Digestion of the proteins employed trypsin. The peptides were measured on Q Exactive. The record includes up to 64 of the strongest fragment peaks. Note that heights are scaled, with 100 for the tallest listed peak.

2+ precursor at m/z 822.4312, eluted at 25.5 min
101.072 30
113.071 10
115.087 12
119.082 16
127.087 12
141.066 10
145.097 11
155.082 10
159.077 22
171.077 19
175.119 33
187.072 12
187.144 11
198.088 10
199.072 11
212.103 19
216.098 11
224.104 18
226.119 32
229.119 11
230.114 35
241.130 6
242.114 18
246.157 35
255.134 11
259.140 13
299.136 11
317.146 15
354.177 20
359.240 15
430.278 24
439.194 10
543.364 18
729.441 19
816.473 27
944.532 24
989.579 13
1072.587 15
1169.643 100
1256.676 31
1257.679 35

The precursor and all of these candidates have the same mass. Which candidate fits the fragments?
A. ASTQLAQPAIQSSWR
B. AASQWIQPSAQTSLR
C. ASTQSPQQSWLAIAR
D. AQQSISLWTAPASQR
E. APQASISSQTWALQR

C, namely ASTQSPQQSWLAIAR. Matched b and y ions by option: 3 for A, 2 for B, 12 for C, 1 for D and 1 for E.

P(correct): 0.99
Fragment ions:
175.119 → y1 +R
246.157 → y2 +A
359.240 → y3 +I
430.278 → y4 +A
543.364 → y5 +L
729.441 → y6 +W
816.473 → y7 +S
944.532 → y8 +Q
1072.587 → y9 +Q
1169.643 → y10 +P
1256.676 → y11 +S
159.077 → b2 +AS
141.066 → b2-H2O
242.114 → b3-H2O
198.088 → internal QS-H2O
212.103 → internal TQ-H2O
216.098 → internal QS
226.119 → internal PQ
230.114 → internal TQ
299.136 → internal STQ-H2O
317.146 → internal STQ
354.177 → internal PQQ
101.072 → imm(Q)
1257.679 → y11 M+1